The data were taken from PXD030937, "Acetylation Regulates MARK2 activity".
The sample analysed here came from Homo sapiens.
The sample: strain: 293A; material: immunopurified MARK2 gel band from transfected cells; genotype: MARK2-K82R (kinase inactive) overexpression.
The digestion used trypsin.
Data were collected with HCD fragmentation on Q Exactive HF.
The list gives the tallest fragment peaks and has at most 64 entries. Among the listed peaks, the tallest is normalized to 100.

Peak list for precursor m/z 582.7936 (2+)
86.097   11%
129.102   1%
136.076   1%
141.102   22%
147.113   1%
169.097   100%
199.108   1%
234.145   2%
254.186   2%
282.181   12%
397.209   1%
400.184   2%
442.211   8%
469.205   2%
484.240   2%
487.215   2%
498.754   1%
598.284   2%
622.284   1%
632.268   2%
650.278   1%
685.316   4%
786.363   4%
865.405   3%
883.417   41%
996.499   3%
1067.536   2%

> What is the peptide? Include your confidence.
PAIPTSNSYSK [90%]

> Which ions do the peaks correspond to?
86.097 (imm(L/I)), 129.102 (y1-18), 136.076 (imm(Y)), 141.102 (a2), 147.113 (y1), 169.097 (b2), 199.108 (int PT), 234.145 (y2), 254.186 (a3), 282.181 (b3), 397.209 (y3), 400.184 (int PTSN), 442.211 (y8^2+), 484.240 (y4), 487.215 (int PTSNS), 498.754 (y9^2+), 598.284 (y5), 650.278 (int PTSNSY), 685.316 (y6), 786.363 (y7), 865.405 (y8-18), 883.417 (y8), 996.499 (y9), 1067.536 (y10)

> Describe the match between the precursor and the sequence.
Expected m/z 582.7984; deviation -8.2 ppm.